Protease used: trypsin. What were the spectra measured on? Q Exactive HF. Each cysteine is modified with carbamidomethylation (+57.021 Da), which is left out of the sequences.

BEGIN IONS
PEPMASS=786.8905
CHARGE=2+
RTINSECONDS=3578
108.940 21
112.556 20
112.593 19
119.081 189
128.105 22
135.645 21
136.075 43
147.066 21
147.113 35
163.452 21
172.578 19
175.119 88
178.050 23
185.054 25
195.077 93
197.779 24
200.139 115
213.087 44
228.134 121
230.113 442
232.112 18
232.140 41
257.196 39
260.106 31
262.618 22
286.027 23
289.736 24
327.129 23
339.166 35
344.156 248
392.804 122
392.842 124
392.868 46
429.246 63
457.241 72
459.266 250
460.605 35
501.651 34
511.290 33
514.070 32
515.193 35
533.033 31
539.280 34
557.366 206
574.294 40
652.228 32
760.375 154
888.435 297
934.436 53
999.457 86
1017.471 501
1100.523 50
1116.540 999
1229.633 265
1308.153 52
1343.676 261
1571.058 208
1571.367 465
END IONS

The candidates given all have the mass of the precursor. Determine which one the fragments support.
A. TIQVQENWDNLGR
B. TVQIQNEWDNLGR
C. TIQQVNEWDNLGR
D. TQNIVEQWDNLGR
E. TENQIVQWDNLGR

The peptide is TQNIVEQWDNLGR (D).

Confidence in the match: 99%
Matched peaks: 175.119 (y_1) | 232.140 (y_2) | 459.266 (y_4) | 574.294 (y_5) | 760.375 (y_6) | 888.435 (y_7) | 1017.471 (y_8) | 1116.540 (y_9) | 1229.633 (y_10) | 1343.676 (y_11) | 230.113 (b_2) | 344.156 (b_3) | 457.241 (b_4) | 999.457 (y_8-H2O) | 213.087 (b_2-NH3) | 327.129 (b_3-NH3) | 539.280 (b_5-NH3) | 429.246 (a_4) | 200.139 (int(NI-CO)) | 228.134 (int(NI))